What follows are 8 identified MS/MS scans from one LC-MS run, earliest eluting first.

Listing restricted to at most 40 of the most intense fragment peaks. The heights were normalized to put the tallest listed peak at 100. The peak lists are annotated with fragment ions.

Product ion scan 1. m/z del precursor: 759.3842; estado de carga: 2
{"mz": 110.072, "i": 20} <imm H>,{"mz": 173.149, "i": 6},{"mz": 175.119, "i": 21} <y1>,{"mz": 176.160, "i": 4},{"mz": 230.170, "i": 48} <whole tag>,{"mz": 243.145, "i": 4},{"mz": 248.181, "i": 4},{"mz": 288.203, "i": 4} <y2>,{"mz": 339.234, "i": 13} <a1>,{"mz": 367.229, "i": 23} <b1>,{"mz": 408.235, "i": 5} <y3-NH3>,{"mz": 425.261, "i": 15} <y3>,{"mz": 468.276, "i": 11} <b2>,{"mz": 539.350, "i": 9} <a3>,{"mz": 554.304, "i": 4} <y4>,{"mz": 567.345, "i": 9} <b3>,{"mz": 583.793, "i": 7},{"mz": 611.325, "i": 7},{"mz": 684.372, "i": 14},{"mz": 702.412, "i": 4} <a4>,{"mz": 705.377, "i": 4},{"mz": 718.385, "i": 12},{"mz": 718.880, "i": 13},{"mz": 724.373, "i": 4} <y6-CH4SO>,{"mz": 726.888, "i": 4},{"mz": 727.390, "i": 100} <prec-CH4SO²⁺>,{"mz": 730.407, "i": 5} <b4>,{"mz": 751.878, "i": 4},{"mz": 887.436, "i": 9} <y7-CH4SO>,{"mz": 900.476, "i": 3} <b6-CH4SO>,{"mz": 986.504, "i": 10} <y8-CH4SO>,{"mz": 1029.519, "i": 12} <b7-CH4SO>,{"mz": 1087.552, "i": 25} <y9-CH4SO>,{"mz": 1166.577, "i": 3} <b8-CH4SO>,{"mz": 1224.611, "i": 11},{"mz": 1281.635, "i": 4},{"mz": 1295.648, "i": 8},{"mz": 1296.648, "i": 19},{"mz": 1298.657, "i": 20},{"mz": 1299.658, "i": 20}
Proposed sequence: (+229.16)-HTVYSM(+15.99)EHIR
ID confidence: 0.99
Elemental formula: C63[13C]4H105N18[15N]O19S; Monoisotopic mass: 1516.7659 Da; Precursor mass error: -8.0 ppm; Bond coverage: 8 of 9

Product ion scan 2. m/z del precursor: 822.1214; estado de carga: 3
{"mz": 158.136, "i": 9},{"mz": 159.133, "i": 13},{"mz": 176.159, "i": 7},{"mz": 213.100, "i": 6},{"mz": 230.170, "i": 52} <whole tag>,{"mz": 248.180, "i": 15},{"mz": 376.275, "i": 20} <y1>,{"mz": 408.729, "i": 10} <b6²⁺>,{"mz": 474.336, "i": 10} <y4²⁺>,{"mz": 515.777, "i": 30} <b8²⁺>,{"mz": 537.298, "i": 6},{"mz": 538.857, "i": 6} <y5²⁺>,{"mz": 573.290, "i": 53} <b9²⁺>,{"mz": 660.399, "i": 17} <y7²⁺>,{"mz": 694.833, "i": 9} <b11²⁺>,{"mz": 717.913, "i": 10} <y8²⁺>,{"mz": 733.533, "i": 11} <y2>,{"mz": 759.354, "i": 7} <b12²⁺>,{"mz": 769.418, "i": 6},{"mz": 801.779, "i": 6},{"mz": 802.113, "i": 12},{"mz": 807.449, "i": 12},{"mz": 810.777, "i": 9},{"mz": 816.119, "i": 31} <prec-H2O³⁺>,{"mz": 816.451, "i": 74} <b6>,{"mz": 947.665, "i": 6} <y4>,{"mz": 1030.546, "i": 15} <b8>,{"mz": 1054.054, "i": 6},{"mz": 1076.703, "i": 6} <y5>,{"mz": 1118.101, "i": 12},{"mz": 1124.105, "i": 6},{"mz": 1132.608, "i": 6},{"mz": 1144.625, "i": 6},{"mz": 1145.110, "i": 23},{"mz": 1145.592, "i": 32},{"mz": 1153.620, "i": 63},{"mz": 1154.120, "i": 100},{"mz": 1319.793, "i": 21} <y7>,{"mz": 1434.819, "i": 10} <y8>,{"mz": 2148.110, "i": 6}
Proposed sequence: (+229.16)-GQTSGRVDDNEETIK(+229.16)K(+229.16)
ID confidence: 0.90
Elemental formula: C95[13C]12H181N26[15N]3O36; Monoisotopic mass: 2463.3538 Da; Precursor mass error: -4.6 ppm; Bond coverage: 7 of 15

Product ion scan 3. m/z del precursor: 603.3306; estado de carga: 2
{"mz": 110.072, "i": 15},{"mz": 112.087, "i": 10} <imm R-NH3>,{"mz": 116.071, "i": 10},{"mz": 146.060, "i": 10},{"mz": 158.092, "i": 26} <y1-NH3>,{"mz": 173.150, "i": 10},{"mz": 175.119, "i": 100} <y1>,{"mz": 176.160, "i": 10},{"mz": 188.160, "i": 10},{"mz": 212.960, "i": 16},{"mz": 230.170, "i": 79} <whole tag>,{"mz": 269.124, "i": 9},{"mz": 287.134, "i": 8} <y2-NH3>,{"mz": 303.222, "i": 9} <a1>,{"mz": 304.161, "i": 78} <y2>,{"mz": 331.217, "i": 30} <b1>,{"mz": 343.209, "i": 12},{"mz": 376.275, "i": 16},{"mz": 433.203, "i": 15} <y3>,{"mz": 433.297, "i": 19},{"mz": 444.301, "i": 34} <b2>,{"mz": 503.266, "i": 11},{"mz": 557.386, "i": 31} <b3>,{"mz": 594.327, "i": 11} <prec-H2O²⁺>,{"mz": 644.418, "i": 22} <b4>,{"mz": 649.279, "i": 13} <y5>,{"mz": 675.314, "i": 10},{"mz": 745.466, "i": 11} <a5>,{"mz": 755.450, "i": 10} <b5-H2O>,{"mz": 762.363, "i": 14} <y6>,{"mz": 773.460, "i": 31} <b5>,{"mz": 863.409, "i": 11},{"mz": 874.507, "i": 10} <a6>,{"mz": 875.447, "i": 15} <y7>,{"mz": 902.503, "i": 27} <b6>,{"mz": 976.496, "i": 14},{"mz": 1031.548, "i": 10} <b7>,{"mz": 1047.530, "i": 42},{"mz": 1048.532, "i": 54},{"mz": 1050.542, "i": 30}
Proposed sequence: (+229.16)-TLLSEEER
ID confidence: 0.99
Elemental formula: C48[13C]4H89N12[15N]O19; Monoisotopic mass: 1204.6502 Da; Precursor mass error: -3.0 ppm; Bond coverage: 7 of 7

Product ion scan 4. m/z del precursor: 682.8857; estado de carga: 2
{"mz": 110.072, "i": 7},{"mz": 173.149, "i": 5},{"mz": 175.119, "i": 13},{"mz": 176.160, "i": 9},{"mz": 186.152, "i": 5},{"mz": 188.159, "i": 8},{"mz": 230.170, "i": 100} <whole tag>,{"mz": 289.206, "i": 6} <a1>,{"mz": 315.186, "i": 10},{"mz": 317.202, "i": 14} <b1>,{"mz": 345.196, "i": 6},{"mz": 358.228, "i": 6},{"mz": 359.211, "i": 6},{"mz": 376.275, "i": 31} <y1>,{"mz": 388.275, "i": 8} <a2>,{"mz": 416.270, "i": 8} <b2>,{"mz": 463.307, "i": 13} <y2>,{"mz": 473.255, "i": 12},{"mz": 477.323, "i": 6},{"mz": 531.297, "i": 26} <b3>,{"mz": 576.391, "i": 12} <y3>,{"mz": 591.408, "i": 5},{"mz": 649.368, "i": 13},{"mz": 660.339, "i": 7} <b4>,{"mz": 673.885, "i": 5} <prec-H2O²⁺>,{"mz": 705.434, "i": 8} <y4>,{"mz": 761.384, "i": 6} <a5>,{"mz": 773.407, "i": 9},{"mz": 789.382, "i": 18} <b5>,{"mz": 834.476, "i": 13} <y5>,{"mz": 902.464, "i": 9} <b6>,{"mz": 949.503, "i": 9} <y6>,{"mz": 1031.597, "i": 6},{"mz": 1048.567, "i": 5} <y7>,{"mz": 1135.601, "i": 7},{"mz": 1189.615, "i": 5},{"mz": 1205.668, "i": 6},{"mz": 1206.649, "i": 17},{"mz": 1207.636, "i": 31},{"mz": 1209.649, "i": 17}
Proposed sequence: (+229.16)-SVDEELSK(+229.16)
ID confidence: 0.99
Elemental formula: C53[13C]8H103N11[15N]2O21; Monoisotopic mass: 1363.7601 Da; Precursor mass error: -2.3 ppm; Bond coverage: 7 of 7

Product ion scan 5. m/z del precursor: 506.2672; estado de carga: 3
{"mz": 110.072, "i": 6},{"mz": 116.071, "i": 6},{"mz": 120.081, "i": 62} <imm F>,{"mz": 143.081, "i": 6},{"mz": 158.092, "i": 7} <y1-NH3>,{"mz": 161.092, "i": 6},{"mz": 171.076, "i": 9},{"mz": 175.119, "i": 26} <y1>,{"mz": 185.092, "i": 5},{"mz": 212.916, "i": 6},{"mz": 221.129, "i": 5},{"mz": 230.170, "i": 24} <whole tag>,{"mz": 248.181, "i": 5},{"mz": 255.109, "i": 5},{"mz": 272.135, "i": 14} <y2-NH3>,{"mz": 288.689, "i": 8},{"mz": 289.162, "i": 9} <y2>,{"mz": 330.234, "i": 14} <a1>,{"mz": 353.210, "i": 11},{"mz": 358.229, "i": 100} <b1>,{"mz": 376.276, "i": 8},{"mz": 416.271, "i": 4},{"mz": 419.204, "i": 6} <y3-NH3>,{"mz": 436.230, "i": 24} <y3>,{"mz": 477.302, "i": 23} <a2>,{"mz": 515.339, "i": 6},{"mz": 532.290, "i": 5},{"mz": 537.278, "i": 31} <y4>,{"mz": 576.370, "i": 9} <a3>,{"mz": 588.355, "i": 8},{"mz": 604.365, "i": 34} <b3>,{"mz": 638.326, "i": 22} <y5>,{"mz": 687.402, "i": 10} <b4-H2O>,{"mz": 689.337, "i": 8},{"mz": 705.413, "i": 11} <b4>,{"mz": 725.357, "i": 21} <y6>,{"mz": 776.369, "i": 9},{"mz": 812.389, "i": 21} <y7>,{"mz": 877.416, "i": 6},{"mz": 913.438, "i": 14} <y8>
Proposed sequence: (+229.16)-QFVTSSTTFNR
ID confidence: 0.99
Elemental formula: C64[13C]4H106N17[15N]O21; Monoisotopic mass: 1515.7884 Da; Precursor mass error: -5.7 ppm; Bond coverage: 9 of 10

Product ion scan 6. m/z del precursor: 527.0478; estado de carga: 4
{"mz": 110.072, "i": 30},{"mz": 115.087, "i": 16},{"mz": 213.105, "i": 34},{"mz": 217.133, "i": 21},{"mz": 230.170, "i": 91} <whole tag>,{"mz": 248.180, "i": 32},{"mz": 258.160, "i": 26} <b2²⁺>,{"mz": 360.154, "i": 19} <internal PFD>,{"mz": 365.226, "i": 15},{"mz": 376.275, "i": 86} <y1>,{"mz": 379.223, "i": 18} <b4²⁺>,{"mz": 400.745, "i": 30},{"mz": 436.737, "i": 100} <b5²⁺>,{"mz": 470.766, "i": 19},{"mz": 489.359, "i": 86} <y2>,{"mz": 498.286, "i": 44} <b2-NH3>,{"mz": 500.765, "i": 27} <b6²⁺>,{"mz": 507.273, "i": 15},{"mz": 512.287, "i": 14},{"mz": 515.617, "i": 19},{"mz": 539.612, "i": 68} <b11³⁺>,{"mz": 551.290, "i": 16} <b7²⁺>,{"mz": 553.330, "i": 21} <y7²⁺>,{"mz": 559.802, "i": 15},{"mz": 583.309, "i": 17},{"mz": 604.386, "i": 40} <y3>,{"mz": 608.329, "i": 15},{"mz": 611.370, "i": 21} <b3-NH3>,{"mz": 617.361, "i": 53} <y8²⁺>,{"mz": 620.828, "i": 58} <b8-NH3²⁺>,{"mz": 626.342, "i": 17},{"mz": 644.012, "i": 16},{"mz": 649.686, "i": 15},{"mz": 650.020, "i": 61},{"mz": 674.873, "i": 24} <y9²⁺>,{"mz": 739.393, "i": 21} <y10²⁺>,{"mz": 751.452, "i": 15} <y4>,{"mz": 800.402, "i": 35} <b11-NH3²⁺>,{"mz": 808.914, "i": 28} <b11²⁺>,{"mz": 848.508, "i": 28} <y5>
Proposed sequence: (+229.16)-ERLEDQTRPFDLK(+229.16)
ID confidence: 0.99
Elemental formula: C87[13C]8H155N23[15N]2O28; Monoisotopic mass: 2104.1682 Da; Precursor mass error: -2.9 ppm; Bond coverage: 11 of 12

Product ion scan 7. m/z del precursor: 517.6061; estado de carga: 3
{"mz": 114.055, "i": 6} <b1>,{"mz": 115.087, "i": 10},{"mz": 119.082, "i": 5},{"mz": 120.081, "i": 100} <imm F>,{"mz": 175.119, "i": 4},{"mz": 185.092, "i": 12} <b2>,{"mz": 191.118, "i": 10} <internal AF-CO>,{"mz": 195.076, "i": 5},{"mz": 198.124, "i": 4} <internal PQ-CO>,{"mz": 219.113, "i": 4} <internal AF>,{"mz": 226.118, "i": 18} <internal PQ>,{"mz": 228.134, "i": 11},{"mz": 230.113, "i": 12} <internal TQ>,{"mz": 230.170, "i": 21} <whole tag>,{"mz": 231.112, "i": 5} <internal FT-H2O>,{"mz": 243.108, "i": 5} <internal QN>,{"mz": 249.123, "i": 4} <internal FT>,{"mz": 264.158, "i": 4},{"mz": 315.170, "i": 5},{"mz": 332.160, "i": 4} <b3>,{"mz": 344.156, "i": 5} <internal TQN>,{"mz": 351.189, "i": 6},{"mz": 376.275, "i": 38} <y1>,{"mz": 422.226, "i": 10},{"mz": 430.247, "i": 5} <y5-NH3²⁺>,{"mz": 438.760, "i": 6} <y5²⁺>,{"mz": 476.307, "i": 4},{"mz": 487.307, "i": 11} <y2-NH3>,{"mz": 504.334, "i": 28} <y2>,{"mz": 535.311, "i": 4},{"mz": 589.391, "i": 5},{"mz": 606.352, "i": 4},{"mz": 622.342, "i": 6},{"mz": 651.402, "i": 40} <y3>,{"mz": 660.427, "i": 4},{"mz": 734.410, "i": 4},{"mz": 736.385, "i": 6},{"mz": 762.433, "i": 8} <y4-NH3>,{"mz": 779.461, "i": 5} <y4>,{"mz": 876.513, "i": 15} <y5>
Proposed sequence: (+42.01)-AAFTQNPQFQK(+229.16)
ID confidence: 0.99
Elemental formula: C68[13C]4H108N17[15N]O20; Monoisotopic mass: 1549.8092 Da; Precursor mass error: -8.2 ppm; Bond coverage: 8 of 10

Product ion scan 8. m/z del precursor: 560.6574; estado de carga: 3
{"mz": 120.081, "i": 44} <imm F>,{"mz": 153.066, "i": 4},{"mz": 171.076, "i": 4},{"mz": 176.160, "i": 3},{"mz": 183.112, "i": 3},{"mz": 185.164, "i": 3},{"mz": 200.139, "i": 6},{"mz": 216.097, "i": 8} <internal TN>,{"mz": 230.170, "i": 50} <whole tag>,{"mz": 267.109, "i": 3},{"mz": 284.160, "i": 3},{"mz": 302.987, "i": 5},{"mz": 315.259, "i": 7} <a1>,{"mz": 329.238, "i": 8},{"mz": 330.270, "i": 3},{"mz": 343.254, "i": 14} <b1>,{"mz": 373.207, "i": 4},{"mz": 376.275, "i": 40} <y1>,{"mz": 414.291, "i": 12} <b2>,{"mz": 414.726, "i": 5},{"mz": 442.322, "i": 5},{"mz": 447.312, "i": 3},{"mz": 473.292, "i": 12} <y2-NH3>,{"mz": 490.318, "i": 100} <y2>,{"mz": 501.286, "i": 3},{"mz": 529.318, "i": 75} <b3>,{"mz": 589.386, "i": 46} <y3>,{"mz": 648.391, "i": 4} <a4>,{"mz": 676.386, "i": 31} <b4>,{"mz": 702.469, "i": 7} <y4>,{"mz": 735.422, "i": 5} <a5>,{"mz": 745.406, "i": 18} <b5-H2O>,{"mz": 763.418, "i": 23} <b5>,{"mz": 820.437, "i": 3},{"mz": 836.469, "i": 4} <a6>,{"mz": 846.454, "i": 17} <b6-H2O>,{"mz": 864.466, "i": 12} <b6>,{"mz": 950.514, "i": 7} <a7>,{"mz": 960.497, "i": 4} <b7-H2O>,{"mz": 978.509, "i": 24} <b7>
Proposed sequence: (+229.16)-IADFSTNLVNK(+229.16)
ID confidence: 0.99
Elemental formula: C70[13C]8H128N16[15N]2O22; Monoisotopic mass: 1678.9660 Da; Precursor mass error: -9.3 ppm; Bond coverage: 10 of 10

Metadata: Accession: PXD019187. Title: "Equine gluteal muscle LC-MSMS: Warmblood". The origin of the sample is Equus caballus. The study asks which molecular changes drive myofibrillar myopathy (MFM) in Warmblood horses. Gluteus medius biopsies from 5 MFM and 4 control Warmblood horses were profiled by TMT10 quantitative proteomics alongside a separate mRNA-seq dataset. Recorded for this sample: strain: Warmblood; material: gluteus medius muscle; mixed groups: myofibrillar myopathy and control horses in one TMT10 set; extract: RIPA buffer protein extract, tryptic peptides. enzyme=trypsin. For these measurements the instrument was Q Exactive HF.